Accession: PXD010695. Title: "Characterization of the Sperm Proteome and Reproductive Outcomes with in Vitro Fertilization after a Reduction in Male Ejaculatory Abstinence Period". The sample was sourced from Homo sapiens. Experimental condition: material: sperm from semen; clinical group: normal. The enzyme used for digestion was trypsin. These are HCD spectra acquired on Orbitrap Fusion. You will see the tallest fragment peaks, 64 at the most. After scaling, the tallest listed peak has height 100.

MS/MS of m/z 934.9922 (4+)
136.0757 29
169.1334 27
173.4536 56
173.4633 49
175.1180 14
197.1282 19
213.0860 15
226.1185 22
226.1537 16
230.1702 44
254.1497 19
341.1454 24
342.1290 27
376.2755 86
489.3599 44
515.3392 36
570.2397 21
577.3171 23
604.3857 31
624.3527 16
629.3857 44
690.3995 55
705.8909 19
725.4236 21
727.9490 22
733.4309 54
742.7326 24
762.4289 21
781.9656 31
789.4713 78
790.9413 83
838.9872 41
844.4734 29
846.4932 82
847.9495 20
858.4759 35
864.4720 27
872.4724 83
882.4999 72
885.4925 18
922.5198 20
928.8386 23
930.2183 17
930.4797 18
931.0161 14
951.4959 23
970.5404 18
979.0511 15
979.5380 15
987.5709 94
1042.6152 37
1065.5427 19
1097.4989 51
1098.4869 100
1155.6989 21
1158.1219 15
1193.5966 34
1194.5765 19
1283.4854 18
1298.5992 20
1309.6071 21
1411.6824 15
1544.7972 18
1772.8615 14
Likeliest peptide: [TMT6plex]-TLQK[TMT6plex]LDEYLNSPLPDEIDENSMEDIK[TMT6plex], 99%
Calculated mass: 3735.9373 Da; Matched intensity: 37%; Bond coverage: 16 of 25; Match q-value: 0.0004; Protein match: Chloride intracellular channel protein 4 (CLIC4, Q9Y696); Location: 147-172; Measured neutral mass: 3735.940 Da
Marked peaks:
376.28,y1
489.36,y2
604.39,y3
733.43,y4
864.47,y5
951.50,y6
1065.54,y7
1194.58,y8
1309.61,y9
725.42,b8^2+
781.97,b9^2+
838.99,b10^2+
882.50,b11^2+
931.02,b12^2+
987.57,b13^2+
1158.12,b16^2+
922.52,b12-NH3^2+
979.05,b13-NH3^2+
930.48,precursor-H2O^4+
342.13,int PDE
570.24,int PDEID
136.08,imm(Y)
230.17,whole tag